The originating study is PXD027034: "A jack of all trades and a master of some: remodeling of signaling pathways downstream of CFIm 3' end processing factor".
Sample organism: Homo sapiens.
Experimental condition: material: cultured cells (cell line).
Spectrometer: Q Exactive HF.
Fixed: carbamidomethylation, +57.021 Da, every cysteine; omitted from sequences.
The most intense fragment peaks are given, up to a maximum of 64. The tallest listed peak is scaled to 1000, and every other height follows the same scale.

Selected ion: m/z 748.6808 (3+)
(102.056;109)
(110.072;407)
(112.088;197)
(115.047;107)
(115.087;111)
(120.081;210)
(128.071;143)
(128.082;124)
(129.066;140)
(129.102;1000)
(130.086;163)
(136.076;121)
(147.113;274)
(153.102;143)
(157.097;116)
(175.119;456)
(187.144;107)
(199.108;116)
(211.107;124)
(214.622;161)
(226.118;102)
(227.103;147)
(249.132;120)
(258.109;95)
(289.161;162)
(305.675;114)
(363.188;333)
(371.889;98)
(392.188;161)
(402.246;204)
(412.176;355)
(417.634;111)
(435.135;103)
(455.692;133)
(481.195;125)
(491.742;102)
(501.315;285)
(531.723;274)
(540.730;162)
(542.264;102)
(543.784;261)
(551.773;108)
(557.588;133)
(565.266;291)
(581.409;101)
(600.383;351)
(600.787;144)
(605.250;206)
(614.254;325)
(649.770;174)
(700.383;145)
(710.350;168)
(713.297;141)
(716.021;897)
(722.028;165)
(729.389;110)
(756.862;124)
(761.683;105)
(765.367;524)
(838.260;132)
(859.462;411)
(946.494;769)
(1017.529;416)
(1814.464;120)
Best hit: RRDS(+79.97)LDSSTEASGSDVVLGGR 99%
PTMs: phosphorylation on S4
Calculated mass: 2243.0179 Da
Error: +1.2 ppm
Backbone bonds with an ion: 11 of 20
Protein: TBC1 domain family member 30 (TBC1D30, Q9Y2I9)
Residues: 111-131
Organism: Homo sapiens
Explained peaks: 102.056 imm(E), 112.088 imm(R-NH3), 115.047 GG internal, 175.119 y1, 214.622 b3 2+, 249.132 b4-H3PO4 2+, 289.161 y3, 305.675 b5-H3PO4 2+, 363.188 b6-H3PO4 2+, 402.246 y4, 412.176 b6 2+, 455.692 b7 2+, 501.315 y5, 540.730 b9-H2O 2+, 565.266 b10-H3PO4 2+, 600.383 y6, 600.787 b11-H3PO4 2+, 605.250 b10-H2O 2+, 614.254 b10 2+, 649.770 b11 2+, 716.021 parent-H3PO4 3+, 859.462 y9, 946.494 y10, 1017.529 y11